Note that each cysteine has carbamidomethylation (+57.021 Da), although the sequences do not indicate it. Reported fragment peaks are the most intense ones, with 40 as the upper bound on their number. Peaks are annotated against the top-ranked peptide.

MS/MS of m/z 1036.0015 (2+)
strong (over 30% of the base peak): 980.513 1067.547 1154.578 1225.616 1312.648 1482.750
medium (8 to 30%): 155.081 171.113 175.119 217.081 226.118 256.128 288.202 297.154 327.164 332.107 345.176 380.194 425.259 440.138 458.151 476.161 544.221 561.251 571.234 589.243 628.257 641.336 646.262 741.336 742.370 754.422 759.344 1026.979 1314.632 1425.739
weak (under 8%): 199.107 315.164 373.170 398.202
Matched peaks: 171.113 = internal GI, 175.119 = y1+, 217.081 = b2+, 288.202 = y2+, 315.164 = internal SGIG, 332.107 = b3+, 373.170 = internal DSGI, 380.194 = internal EHL, 425.259 = y3+, 458.151 = b5-H2O+, 476.161 = b5+, 561.251 = a6+, 571.234 = b6-H2O+, 589.243 = b6+, 628.257 = b7-H2O+, 641.336 = y5+, 646.262 = b7+, 741.336 = b8-H2O+, 754.422 = y6+, 759.344 = b8+, 980.513 = y8+, 1026.979 = parent-H2O++, 1067.547 = y9+, 1154.578 = y10+, 1225.616 = y11+, 1312.648 = y12+, 1425.739 = y13+, 1482.750 = y14+
Match: SEDSGIGLSASSPELSEHLR
Estimated probability: 0.99
Modifications: none; Elemental formula: C85H139N25O35; Theoretical neutral mass: 2069.9865 Da; Precursor error: +0.9 ppm; Bonds covered: 15 of 19; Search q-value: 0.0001; From protein: Protein DOP1B (DOP1B, Q9Y3R5)

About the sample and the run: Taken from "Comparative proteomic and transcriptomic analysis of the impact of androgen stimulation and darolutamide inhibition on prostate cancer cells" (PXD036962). The sample was taken from Homo sapiens. VCaP cells lysed in 5% SDS, trypsin digestion (S-trap), high-pH reverse phase fractionation into 6 fractions, 2 h nanoLC-MS/MS on Q Exactive Plus, label-free quantification with MaxQuant. Recorded for this sample: strain: VCaP; material: prostate cancer cell line. Digestion protease: trypsin. Instrument: Q Exactive Plus (fragmentation by HCD).